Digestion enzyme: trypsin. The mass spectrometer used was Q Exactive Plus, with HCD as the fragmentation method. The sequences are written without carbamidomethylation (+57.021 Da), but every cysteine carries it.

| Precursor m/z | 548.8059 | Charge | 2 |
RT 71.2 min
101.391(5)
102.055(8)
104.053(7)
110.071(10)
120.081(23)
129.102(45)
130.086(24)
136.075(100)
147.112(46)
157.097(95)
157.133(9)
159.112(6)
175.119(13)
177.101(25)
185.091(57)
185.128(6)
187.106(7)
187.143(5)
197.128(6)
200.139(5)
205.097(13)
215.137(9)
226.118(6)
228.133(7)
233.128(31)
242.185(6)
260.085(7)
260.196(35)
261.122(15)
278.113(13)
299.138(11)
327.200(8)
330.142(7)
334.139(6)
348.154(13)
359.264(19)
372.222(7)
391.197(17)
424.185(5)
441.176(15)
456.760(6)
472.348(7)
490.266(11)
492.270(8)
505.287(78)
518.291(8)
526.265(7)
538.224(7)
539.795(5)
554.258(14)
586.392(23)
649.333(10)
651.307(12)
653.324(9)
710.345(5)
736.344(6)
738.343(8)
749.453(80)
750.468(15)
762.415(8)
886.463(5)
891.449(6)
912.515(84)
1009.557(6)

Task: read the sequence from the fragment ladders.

Neutral mass 1095.597 Da (precursor m/z 548.8059, 2+).

y series, C-terminal end first, starting from the mass of water plus a proton (19.018):
y1 147.112: +128.094 = K
y2 260.196: +113.084 = L/I
y3 359.264: +99.068 = V
y4 472.348: +113.084 = L/I
y5 586.392: +114.044 = N
y6 749.453: +163.061 = Y
y7 912.515: +163.062 = Y
From the end of the y ladder to the whole peptide (MH+): 184.09 = possibly P + S

Start at 1.007 (a proton) and follow the b series from the N-terminus:
b2 185.091: +184.084 = possibly P + S
b3 348.154: +163.063 = Y
b? 738.343: +390.189 = a stretch that the mass alone does not identify
Whole peptide (MH+, less water) minus the last b ion: 340.25 = a stretch that the mass alone does not identify

Combined: [gap 184.084]YYNLVLK. These steps give only the mass of each gap. Each L may be isoleucine.

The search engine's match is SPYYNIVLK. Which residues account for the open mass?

184.084: SP, 184.085 by calculation
Its calculated mass is 1095.596 Da, and the precursor gives 1095.597.

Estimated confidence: 0.99
Fragment annotation: 129.102 -> y1-H2O, 130.086 -> y1-NH3, 136.075 -> immonium Y, 147.112 -> y1, 157.097 -> a2, 185.091 -> b2, 200.139 -> int(NI-CO), 228.133 -> int(NI), 233.128 -> int(PY-CO), 242.185 -> y2-H2O, 260.196 -> y2, 261.122 -> int(PY), 278.113 -> int(YN), 327.200 -> int(NIV), 330.142 -> b3-H2O, 348.154 -> b3, 359.264 -> y3, 391.197 -> int(YNI), 424.185 -> int(PYY), 441.176 -> int(YYN), 456.760 -> y7²⁺, 472.348 -> y4, 490.266 -> int(YNIV), 505.287 -> y8²⁺, 538.224 -> int(PYYN), 539.795 -> p-H2O²⁺, 554.258 -> int(YYNI), 586.392 -> y5, 651.307 -> int(PYYNI), 710.345 -> a6, 738.343 -> b6, 749.453 -> y6, 912.515 -> y7